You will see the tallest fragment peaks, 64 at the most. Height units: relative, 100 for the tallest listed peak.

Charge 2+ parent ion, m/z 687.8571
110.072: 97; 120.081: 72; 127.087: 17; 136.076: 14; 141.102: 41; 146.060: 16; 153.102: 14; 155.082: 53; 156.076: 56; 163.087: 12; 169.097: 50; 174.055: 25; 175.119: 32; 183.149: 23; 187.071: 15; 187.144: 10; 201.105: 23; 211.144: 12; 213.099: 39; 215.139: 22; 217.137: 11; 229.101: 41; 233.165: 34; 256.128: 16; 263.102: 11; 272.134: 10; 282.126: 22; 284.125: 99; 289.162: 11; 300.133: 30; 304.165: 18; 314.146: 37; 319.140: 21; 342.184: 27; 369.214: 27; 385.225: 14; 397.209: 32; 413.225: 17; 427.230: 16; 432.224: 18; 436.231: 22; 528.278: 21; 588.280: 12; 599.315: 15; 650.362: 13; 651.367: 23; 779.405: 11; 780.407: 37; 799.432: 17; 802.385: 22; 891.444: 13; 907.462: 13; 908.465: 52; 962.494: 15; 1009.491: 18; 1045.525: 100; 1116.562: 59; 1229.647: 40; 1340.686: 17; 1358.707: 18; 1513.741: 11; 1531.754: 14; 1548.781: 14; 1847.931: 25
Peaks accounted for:
mz,ion
110.072,imm H
156.076,y1
169.097,b2
141.102,a2
213.099,y2
314.146,y3
342.184,internal PML
282.126,b3-H2O
528.278,y5
413.225,b4
799.432,y8
427.230,y4
599.315,y6
962.494,y9
385.225,a4
136.076,imm Y
First choice: APMLYTVATLTGH (near certain)
Modifications: none | Theoretical neutral mass: 1373.7013 Da | Mass error: -1.2 ppm | Explained intensity: 28% | Bond coverage: 9 of 12 | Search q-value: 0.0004 | Observed mass: 1373.700 Da | Order not fixed by the main ion series: A1-P2, M3-L4, T6-V7

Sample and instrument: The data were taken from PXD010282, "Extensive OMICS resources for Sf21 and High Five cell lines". The study's record names Spodoptera frugiperda and Trichoplusia ni. Sample details: strain: Sf21; material: cells; extract: tryptic peptides, high pH reversed-phase prefractionated; method: MaxQuant Andromeda peak list, HCD FTMS. The peptides result from digestion with trypsin. Note that fragments of known charge are reported as if singly charged.